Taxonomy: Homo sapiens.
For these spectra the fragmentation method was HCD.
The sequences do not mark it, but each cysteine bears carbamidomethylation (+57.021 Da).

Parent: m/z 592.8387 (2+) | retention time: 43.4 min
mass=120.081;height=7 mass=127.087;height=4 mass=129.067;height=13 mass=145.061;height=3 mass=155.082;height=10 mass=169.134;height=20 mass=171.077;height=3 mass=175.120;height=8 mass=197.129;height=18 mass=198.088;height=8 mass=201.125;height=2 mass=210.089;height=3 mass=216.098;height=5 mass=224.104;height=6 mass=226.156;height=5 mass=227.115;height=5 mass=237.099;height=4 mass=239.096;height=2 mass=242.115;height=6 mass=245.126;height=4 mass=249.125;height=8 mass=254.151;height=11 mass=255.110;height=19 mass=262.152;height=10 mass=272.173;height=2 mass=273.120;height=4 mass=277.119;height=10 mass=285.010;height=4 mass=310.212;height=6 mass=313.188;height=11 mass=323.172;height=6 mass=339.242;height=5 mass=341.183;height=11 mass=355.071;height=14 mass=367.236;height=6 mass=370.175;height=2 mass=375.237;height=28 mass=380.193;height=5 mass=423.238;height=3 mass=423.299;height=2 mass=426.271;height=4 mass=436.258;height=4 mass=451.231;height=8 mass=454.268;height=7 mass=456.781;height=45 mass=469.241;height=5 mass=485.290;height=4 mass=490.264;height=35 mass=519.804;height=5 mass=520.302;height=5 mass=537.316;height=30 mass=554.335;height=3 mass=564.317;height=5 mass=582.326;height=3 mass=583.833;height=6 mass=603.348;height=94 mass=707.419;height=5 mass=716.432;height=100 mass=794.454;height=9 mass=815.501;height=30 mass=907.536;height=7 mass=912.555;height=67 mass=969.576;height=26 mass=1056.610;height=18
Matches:
1. GASGPVILDISR | 99%
Modifications: none | Calculated monoisotopic mass: 1183.6561 Da | Share of listed intensity explained: 80% | Bond coverage: 10 of 11 | Neutral mass: 1183.663 Da | Stretches of unproven order: G1-A2
Explained peaks: y1 175.12, y2 262.15, y3 375.24, y4 490.26, y5 603.35, y6 716.43, y7 815.50, y8 912.56, y8++ 456.78, y9 969.58, y9++ 485.29, y10 1056.61, b2 129.07, b3 216.10, b4 273.12, b5 370.18, b6 469.24, b7 582.33, y2-NH3 245.13, y10-H2O++ 519.80, b3-H2O 198.09, b4-H2O 255.11, b6-H2O 451.23, a7 554.34, precursor-H2O++ 583.83, int. GP-CO 127.09, int. SG 145.06, int. GP 155.08, int. PV-CO 169.13, int. PV 197.13, int. IS 201.13, int. SGP-H2O 224.10, int. SGP 242.12, int. GPV 254.15, int. PVI 310.21, int. SGPV 341.18, int. GPVI 367.24, int. PVIL 423.30, y10-H2O++ iso1 520.30